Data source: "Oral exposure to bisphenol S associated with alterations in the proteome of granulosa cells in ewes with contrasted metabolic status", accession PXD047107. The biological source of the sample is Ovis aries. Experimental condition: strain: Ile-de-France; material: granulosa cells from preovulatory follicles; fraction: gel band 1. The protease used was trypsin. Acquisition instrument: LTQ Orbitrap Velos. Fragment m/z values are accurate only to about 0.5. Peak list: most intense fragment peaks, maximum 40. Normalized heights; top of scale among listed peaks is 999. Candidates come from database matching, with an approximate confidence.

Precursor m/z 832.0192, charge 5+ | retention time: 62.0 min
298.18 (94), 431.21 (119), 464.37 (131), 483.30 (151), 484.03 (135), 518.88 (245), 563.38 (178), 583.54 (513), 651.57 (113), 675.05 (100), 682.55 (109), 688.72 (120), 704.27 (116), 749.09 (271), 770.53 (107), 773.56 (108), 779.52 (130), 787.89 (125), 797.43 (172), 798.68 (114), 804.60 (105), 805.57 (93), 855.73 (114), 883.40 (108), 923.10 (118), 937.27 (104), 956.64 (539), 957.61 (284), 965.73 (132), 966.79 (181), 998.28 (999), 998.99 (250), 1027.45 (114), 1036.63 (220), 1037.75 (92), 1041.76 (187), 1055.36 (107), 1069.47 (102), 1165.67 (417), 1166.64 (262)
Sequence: ARVHVSEEGAEPEAMLEVLGPKPALPAGTEDTAKEDAANR
ID confidence: probable, 90%
Other candidates: none in contention
Chemical formula: C176H287N51O63S | Calculated mass: 4155.0543 Da | Precursor mass error: +1.3 ppm | Explained intensity: 48% | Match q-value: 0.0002
Explained peaks: 431.21 (y4) | 773.56 (y15²⁺) | 1055.36 (y21²⁺) | 998.28 (y29³⁺) | 464.37 (b4) | 563.38 (b5) | 779.52 (b7) | 483.30 (b9²⁺) | 1036.63 (b10) | 518.88 (b10²⁺) | 583.54 (b11²⁺) | 797.43 (b15²⁺) | 965.73 (y28³⁺ or b9) | 1165.67 (b11 or b22²⁺) | 1037.75 (b10 M+1)